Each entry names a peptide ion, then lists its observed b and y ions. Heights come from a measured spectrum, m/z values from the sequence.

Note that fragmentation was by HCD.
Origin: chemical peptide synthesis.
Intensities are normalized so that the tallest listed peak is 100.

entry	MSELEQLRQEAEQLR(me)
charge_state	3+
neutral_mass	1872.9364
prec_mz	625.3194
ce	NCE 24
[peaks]
219.080:16 b2
348.122:9 b3
430.277:3 y3
461.206:5 b4
494.250:4 b8 2+
522.283:13 y8 2+
558.279:3 b9 2+
559.320:3 y4
578.825:13 y9 2+
590.249:3 b5
622.801:4 b10 2+
630.357:7 y5
642.855:20 y10 2+
658.319:2 b11 2+
707.376:46 y11 2+
718.308:2 b6
759.400:3 y6
763.918:47 y12 2+
828.439:62 y13 2+
831.392:2 b7
871.955:100 y14 2+
887.458:4 y7

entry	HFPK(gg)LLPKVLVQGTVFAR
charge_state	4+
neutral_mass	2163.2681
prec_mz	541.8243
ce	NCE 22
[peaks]
175.119:9 y1
246.156:7 y2
246.650:8 y4 2+
285.135:19 b2
297.174:6 y5 2+
325.685:5 y6 2+
369.208:12 b5 2+
389.714:12 y7 2+
393.224:92 y3
425.750:65 b6 2+
429.936:8 b10 3+
438.935:5 y12 3+
462.959:6 b11 3+
492.293:58 y4
505.645:28 b12 3+
524.652:17 b13 3+
558.335:15 b14 3+
587.858:7 b9 2+
593.341:23 y5
624.325:5 b4
644.400:51 b10 2+
650.362:100 y6
657.898:53 y12 2+
693.935:89 b11 2+
737.409:7 b5
757.964:23 b12 2+
778.421:17 y7
786.475:22 b13 2+
836.998:21 b14 2+
850.493:18 b6

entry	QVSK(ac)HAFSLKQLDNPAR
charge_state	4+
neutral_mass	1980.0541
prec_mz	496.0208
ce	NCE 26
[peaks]
172.108:16 y3 2+
175.119:9 y1
228.134:7 b2
246.156:4 y2
343.209:60 y3
407.214:2 y7 2+
457.252:38 y4
471.262:9 y8 2+
499.604:12 y13 3+
527.804:4 y9 2+
556.306:12 y14 3+
571.320:24 y10 2+
572.279:24 y5
585.316:100 y15 3+
618.339:17 y16 3+
644.854:35 y11 2+
680.373:24 y12 2+
685.363:28 y6
693.368:6 b6
705.399:8 b12 2+
748.902:10 y13 2+
762.912:3 b13 2+
813.421:19 y7
941.516:4 y8